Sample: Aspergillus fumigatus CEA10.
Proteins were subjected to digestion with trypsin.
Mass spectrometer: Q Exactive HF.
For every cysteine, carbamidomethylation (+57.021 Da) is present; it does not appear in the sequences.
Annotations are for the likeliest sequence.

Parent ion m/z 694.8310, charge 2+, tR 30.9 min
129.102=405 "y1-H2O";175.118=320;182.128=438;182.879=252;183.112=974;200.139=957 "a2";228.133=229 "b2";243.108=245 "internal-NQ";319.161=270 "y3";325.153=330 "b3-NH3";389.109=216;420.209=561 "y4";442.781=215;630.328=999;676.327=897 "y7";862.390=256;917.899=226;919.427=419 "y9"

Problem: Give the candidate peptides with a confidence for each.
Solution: QVNQGWGAQTGDK, probability 0.99

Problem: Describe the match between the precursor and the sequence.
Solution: Theory gives m/z 694.8313; the error is then -0.4 ppm.